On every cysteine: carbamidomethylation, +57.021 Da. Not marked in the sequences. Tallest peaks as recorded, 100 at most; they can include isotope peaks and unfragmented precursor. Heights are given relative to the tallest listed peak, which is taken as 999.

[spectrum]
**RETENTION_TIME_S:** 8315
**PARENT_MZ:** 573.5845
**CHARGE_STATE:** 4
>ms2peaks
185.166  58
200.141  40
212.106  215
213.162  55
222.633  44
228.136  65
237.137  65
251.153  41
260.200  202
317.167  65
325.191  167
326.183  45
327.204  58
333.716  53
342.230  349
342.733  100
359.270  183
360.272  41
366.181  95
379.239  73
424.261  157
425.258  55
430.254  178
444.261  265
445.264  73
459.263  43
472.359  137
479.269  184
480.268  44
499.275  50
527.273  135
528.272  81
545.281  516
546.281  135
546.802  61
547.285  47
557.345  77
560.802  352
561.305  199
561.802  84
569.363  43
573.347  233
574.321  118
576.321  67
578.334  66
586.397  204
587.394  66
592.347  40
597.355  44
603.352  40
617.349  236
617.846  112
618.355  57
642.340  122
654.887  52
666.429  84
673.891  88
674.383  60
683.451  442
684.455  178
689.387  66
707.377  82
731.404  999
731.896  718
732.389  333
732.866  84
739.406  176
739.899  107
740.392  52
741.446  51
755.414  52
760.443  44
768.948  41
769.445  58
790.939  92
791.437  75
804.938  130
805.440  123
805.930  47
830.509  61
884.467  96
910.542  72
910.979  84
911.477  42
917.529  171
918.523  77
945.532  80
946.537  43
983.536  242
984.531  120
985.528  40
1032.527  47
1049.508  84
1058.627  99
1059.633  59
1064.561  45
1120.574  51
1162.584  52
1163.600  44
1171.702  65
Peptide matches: {"KGMLDPLEVHLLDFPNIVIK": "confident, 99%"}
PTMs: none; Elemental formula: C107H175N25O28S; Theoretical neutral mass: 2290.2759 Da; Explained intensity: 66%; Bonds covered: 16 of 19; Protein: Pre-mRNA-processing-splicing factor 8 (PRPF8, Q6P2Q9); Protein positions: 1866-1885; Organism: Homo sapiens; Order taken from the database: K1-M3, I19-K20
Identified fragments: 185.166: int. IV-CO, 200.141: int. NI-CO, 212.106: int. PN, 213.162: int. IV, 228.136: int. NI, 237.137: int. VH, 251.153: int. HL, 260.200: y2+, 317.167: b3+, 325.191: int. PNI, 327.204: int. NIV, 333.716: y6-NH3++, 342.230: y6++, 342.733: y6++ isotope, 359.270: y3+, 360.272: y3+ isotope, 366.181: int. EVH, 424.261: int. PNIV, 430.254: b4+, 472.359: y4+, 479.269: int. LEVH, 480.268: int. LEVH isotope, 527.273: b5-H2O+, 528.272: b5-H2O+ isotope, 545.281: b5+, 546.281: b5+ isotope, 547.285: b5+ 2nd isotope, 560.802: b10++, 561.305: b10++ isotope, 561.802: b10++ 2nd isotope, 569.363: y5-NH3+, 576.321: int. PLEVH, 586.397: y5+, 617.349: b11++, 617.846: b11++ isotope, 642.340: b6+, 654.887: y11++, 666.429: y6-NH3+, 673.891: b12++, 683.451: y6+, 684.455: y6+ isotope, 731.404: b13++, 755.414: b7+, 760.443: y13-NH3++, 768.948: y13++, 769.445: y13++ isotope, 804.938: b14++, 805.440: b14++ isotope, 830.509: y7+, 884.467: b8+, 945.532: y8+, 946.537: y8+ isotope, 983.536: b9+, 984.531: b9+ isotope, 985.528: b9+ 2nd isotope, 1058.627: y9+, 1059.633: y9+ isotope, 1120.574: b10+, 1171.702: y10+

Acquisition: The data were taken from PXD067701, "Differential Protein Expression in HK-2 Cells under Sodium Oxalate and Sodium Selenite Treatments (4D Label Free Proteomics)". The sample was taken from Homo sapiens. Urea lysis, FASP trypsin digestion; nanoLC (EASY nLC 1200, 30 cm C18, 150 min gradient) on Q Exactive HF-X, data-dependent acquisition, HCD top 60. Experimental condition: strain: HK-2; material: cells; treatment: sodium oxalate. Digested with trypsin. Fragmentation technique: HCD.